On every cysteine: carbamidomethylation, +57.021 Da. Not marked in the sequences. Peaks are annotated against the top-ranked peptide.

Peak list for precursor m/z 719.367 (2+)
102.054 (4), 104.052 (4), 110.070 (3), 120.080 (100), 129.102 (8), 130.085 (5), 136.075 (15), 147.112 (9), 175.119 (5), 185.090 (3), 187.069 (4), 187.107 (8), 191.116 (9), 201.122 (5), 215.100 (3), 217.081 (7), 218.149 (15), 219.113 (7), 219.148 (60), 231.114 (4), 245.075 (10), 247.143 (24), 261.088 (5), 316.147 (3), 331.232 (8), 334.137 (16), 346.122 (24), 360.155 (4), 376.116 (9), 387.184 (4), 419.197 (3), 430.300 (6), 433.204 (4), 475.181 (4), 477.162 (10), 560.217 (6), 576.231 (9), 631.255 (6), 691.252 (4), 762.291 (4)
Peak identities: [(147.112, "y1 +K"), (218.149, "y2 +A"), (331.232, "y3 +I"), (430.300, "y4 +V"), (247.143, "b2 +VF"), (433.204, "b4 +AD"), (129.102, "y1-18"), (130.085, "y1-17"), (201.122, "y2-17"), (219.148, "a2"), (187.069, "internal-AD"), (187.107, "internal-DV-28"), (191.116, "internal-FA-28"), (215.100, "internal-DV"), (217.081, "internal-TD"), (219.113, "internal-FA"), (231.114, "internal-MV"), (245.075, "internal-DE"), (261.088, "internal-EM"), (316.147, "internal-DVT"), (334.137, "internal-FAD"), (346.122, "internal-TDE"), (360.155, "internal-EMV"), (376.116, "internal-DEM"), (387.184, "internal-ADVT"), (475.181, "internal-DEMV"), (477.162, "internal-TDEM"), (102.054, "imm. E"), (104.052, "imm. M"), (120.080, "imm. F")]
Best hit: VFADVTDEMVIAK [0.99]
Modifications: none | Monoisotopic mass: 1436.7221 Da | Matched intensity: 87% | Backbone bonds with an ion: 6 of 12 | Stretches of unproven order: V1-F2, A3-D4, V5-M9

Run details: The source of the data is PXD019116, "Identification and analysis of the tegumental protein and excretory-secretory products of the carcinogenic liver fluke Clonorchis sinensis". Organisms in this study: Rattus norvegicus and Clonorchis sinensis. Sample conditions: time: adult stage. Cleavage enzyme: trypsin. Instrument: LTQ Orbitrap Elite.